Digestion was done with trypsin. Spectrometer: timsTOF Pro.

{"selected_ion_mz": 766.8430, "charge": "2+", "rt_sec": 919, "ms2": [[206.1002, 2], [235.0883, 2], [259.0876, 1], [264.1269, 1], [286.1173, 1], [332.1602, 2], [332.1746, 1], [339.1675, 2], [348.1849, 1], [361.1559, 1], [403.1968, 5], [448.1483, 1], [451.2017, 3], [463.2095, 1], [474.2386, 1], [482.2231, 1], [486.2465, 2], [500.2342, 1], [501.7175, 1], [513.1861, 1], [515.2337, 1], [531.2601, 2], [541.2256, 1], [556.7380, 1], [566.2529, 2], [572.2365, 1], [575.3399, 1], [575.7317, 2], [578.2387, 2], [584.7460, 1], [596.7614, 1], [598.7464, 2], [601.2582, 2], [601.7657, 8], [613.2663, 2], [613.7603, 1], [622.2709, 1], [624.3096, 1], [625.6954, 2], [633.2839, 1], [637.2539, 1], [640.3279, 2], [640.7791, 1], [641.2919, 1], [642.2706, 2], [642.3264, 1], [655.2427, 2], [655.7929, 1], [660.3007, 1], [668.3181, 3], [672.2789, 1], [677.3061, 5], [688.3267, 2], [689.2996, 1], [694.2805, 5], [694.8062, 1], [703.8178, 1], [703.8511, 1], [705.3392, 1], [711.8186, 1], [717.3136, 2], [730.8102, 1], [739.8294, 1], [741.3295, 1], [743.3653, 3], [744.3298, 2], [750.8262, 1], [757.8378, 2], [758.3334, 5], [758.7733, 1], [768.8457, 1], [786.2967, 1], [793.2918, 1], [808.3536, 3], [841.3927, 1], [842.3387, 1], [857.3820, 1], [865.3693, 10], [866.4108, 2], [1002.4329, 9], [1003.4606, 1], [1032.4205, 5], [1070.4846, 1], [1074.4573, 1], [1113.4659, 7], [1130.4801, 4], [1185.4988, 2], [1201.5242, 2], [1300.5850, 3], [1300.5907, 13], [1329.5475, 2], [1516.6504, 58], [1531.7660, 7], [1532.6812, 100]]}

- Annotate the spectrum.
  332.1602 b3 | 348.1849 y4 | 403.1968 b4 | 463.2095 y5 | 501.7175 y10^2 | 531.2601 b5 | 556.7380 y11-H2O^2 | 578.2387 y6 | 584.7460 b11-NH3^2 | 601.2582 y12^2 | 668.3181 b6 | 677.3061 y7 | 757.8378 precursor-H2O^2 | 758.3334 precursor-NH3^2 | 808.3536 y8 | 865.3693 y9 | 1002.4329 y10 | 1070.4846 b10 | 1113.4659 y11-NH3 | 1130.4801 y11 | 1185.4988 b11 | 1201.5242 y12 | 1300.5907 y13 | 1329.5475 b13 | 1532.6812 precursor

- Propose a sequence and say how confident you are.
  {"TMVAQHGMVDDGSGK": "99%"}

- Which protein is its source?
  Scinderin like a (A0A8C7QK77, Oncorhynchus mykiss), residues 396 to 410 (shared; other genes: 6).

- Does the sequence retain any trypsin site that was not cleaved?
  Zero missed sites.